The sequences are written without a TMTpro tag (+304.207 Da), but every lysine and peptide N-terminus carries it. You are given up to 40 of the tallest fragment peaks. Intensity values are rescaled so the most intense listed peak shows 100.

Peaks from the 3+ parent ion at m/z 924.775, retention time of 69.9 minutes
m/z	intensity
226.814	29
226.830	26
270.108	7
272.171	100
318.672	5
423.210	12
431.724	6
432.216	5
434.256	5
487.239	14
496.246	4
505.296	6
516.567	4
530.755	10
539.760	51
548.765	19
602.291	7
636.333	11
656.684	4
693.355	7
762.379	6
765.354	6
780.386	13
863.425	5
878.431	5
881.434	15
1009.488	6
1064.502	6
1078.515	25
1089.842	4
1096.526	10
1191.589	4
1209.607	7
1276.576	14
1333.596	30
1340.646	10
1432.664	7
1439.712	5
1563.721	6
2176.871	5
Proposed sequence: EAMGSTQSIMVGPDGELYGASDPR, 99%
Mods: only the fixed ones
Chemical formula: C110[13C]7H187N29[15N]2O42S2
Monoisotopic mass: 2771.3067 Da
Matched intensity: 62%
Bond coverage: 17 of 23
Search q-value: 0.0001
Assigned peaks:
y2 272.171
y6 602.291
y7 765.354
y8 878.431
y10 1064.502
y12 1276.576
y13 1333.596
y14 1432.664
y15 1563.721
b1 434.256
b2 505.296
b3 636.333
b4 693.355
b5 780.386
b6 881.434
b7 1009.488
b8 1096.526
b9 1209.607
b10 1340.646
b11 1439.712
b5-H2O 762.379
b6-H2O 863.425
b8-H2O 1078.515
b9-H2O 1191.589
int. GPD 270.108

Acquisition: The digesting enzyme was trypsin. The experiment used Orbitrap Fusion Lumos as its mass spectrometer.